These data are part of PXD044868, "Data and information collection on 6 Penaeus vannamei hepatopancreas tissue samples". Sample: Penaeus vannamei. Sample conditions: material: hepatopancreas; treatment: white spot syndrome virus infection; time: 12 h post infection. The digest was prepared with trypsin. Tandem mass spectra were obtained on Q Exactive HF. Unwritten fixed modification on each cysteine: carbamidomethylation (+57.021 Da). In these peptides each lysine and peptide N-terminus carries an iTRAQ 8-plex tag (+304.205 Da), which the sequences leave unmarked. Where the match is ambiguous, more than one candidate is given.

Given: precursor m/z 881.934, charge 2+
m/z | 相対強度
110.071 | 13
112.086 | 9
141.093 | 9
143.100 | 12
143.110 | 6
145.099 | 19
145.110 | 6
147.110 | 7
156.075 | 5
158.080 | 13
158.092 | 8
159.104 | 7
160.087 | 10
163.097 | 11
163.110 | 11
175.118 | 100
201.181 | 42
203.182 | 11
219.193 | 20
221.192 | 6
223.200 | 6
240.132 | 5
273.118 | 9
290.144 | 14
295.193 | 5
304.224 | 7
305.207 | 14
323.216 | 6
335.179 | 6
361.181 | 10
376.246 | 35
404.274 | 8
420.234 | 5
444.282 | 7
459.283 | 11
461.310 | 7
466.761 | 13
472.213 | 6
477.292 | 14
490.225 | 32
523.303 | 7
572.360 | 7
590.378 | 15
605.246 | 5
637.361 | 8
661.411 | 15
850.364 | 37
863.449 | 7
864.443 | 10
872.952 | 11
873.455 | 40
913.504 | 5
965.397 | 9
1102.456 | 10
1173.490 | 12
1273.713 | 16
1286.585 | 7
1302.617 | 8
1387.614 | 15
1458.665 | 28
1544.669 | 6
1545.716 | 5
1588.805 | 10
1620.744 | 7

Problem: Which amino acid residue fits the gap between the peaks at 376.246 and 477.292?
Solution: The gap equals 101.046 and corresponds to threonine (T), which has a residue mass of 101.048.

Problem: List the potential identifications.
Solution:
1. ATLAHDACLSEDR, probability 99%

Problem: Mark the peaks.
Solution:
- 110.071: imm(H)
- 112.086: imm(R-NH3)
- 158.092: y1-NH3
- 175.118: y1
- 273.118: y2-NH3
- 290.144: y2
- 376.246: b1
- 459.283: b2-H2O
- 477.292: b2
- 572.360: b3-H2O
- 590.378: b3
- 661.411: b4
- 850.364: y7
- 913.504: b6
- 965.397: y8
- 1102.456: y9
- 1173.490: y10
- 1286.585: y11
- 1387.614: y12

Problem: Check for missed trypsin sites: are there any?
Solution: No, none.

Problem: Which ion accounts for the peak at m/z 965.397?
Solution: What appears at m/z 965.397 is y8, namely the last 8 residues (DACLSEDR), charge 1+.